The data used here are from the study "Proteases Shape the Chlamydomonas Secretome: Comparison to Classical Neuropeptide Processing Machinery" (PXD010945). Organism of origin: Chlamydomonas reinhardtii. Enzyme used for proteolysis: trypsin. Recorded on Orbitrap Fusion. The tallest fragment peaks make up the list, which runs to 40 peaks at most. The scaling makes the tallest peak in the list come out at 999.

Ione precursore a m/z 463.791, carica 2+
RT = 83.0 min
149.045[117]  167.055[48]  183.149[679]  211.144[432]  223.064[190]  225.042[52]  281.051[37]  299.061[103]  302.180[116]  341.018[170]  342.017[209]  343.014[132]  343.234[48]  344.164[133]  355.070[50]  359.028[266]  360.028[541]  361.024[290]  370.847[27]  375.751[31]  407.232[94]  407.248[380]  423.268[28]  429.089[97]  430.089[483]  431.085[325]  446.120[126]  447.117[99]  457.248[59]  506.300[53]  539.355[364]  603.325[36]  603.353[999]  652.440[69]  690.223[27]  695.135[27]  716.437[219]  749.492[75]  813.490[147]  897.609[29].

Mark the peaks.
407.232 y3; 506.300 y4; 603.353 y5; 302.180 y5++; 716.437 y6; 813.490 y7; 407.248 y7++; 211.144 b2; 343.234 y3-CH4SO; 539.355 y5-CH4SO; 652.440 y6-CH4SO; 749.492 y7-CH4SO; 183.149 a2; 344.164 internal PVM[Oxidation]; 457.248 internal LPVM[Oxidation]

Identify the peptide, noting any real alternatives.
IPLPVM[Oxidation]LK, probability 0.99

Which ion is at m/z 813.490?
For m/z 813.490, the assignment is y7: the last 7 residues (PLPVMLK), charge 1+.

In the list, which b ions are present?
b2.